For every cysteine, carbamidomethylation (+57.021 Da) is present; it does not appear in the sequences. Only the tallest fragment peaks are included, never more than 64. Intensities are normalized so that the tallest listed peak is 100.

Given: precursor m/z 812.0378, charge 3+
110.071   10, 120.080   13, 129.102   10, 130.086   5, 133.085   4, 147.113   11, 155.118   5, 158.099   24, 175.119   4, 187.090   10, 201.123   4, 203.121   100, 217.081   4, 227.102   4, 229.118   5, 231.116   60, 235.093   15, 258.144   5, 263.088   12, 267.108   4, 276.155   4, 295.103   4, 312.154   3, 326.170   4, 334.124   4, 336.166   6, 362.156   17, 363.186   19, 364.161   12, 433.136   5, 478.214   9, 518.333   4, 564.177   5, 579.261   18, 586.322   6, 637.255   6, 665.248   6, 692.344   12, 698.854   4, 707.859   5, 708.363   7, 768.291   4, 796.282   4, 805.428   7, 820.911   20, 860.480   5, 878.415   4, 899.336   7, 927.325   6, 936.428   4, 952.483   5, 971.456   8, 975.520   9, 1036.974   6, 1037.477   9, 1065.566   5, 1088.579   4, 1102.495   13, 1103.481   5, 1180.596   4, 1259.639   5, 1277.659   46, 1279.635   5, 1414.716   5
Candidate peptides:
1. MVMMADDPEHPDLFLLTDSEK (confidence 0.99)
Calculated monoisotopic mass: 2433.0902 Da | Share of listed intensity explained: 78% | Bonds covered: 15 of 20 | Protein match: Ras-specific guanine nucleotide-releasing factor RalGPS2 (RALGPS2, Q86X27) | Protein's organism: Homo sapiens | Precursor neutral mass: 2433.092 Da | Stretches of unproven order: M1-V2, A5-D6, P8-E9, D12-F14
What each peak is:
- 110.07: immonium H
- 120.08: immonium F
- 129.10: y_1-H2O
- 130.09: y_1-NH3
- 147.11: y_1
- 201.12: internal DL-CO
- 203.12: a_2
- 217.08: internal TD
- 227.10: internal PE
- 229.12: internal DL
- 231.12: b_2
- 235.09: internal MM-CO
- 258.14: y_2-H2O
- 263.09: internal MM
- 267.11: internal EH
- 276.16: y_2
- 326.17: internal PDL
- 334.12: internal MMA
- 362.16: b_3
- 363.19: y_3
- 364.16: internal PEH
- 433.14: internal MADD
- 478.21: y_4
- 579.26: y_5
- 586.32: internal PDLFL
- 692.34: y_6
- 698.85: y_12-H2O++
- 707.86: y_12++
- 708.36: y_12++ isotope
- 805.43: y_7
- 820.91: y_14++
- 878.42: y_15++
- 971.46: y_17++
- 1036.97: y_18++
- 1037.48: y_18++ isotope
- 1102.50: y_19++
- 1180.60: y_10
- 1259.64: y_11-H2O
- 1277.66: y_11
- 1414.72: y_12

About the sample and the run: Organism: Homo sapiens. Sample details: clinical group: histologically normal; time: adult; material: B cells; extract: basic reversed-phase peptide fractionation; method: basic reversed-phase fractionation, LTQ Orbitrap Elite; fraction: 11. Fragmentation used: HCD.